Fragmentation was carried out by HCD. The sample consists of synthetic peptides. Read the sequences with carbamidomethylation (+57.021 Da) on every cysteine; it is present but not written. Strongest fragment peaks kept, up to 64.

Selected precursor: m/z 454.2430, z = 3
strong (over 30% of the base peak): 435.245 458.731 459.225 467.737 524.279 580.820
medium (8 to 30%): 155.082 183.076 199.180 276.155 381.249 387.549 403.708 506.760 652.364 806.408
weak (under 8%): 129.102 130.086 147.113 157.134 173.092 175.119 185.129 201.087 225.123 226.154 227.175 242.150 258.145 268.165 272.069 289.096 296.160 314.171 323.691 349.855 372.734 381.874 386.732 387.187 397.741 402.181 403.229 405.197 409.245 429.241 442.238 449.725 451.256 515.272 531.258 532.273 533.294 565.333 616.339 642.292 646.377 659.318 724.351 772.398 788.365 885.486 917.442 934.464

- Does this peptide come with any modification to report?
  No reportable modification.

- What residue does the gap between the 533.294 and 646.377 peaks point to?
  Observed difference: 113.083. Matching residue: leucine or isoleucine (L/I). Residue mass: 113.084.

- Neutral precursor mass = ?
  (m/z − 1.00728) × 3 = 1359.707 Da.

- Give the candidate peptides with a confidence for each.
  EALIQCLKEEK
Assignment confidence: near certain

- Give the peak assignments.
  m/z 129.102: y1-18
m/z 130.086: y1-17
m/z 147.113: y1
m/z 157.134: internal-AL-28
m/z 173.092: a2
m/z 183.076: b2-18
m/z 185.129: internal-AL
m/z 199.180: internal-LI-28
m/z 201.087: b2
m/z 227.175: internal-LI
m/z 242.150: internal-IQ
m/z 258.145: y2-18
m/z 276.155: y2
m/z 289.096: internal-QC
m/z 296.160: b3-18
m/z 314.171: b3
m/z 323.691: y5^2+
m/z 349.855: y8^3+
m/z 387.187: y3-18
m/z 387.549: y9^3+
m/z 402.181: internal-IQC
m/z 403.708: y6^2+
m/z 405.197: y3
m/z 409.245: b4-18
m/z 458.731: y7-18^2+
m/z 459.225: y7-17^2+
m/z 467.737: y7^2+
m/z 524.279: y8^2+
m/z 531.258: internal-CLKE
m/z 533.294: y4
m/z 580.820: y9^2+
m/z 616.339: y10^2+
m/z 646.377: y5
m/z 806.408: y6
m/z 917.442: y7-17
m/z 934.464: y7